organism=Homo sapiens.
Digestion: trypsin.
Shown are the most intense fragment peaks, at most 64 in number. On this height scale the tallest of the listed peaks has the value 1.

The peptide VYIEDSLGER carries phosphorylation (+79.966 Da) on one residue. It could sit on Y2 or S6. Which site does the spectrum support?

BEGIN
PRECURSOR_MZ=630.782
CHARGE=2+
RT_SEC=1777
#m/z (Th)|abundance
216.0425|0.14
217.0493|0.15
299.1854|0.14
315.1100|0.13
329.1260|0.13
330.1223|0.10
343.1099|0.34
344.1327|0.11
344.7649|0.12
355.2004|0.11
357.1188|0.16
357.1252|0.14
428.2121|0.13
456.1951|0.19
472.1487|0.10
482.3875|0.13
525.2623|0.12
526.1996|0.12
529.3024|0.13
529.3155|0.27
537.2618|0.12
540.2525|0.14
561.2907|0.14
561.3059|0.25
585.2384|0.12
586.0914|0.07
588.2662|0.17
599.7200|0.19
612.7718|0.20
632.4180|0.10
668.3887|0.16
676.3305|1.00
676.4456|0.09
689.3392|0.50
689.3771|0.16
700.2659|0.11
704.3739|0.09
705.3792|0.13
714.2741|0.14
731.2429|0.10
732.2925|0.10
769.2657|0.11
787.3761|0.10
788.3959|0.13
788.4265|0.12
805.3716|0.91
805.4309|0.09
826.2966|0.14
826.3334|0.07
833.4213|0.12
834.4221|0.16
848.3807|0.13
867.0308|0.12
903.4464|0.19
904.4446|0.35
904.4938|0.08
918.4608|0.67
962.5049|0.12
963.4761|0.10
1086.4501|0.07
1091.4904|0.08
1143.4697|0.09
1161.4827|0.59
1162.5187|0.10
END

The site of modification is Y2; the peptide is VY(ph)IEDSLGER. The signal assigned to y6 at 676.3305, y7 at 805.3716 and y8 at 918.4608 is compatible with Y2 and not with S6.

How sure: firm, 99%
Labelled peaks: [(216.0425, "immonium Y(ph)"), (315.1100, "a2"), (343.1099, "b2"), (456.1951, "b3"), (561.3059, "y5"), (585.2384, "b4"), (676.3305, "y6"), (700.2659, "b5"), (787.3761, "y7-H2O"), (805.3716, "y7"), (918.4608, "y8"), (1086.4501, "b9"), (1143.4697, "y9-H2O"), (1161.4827, "y9")]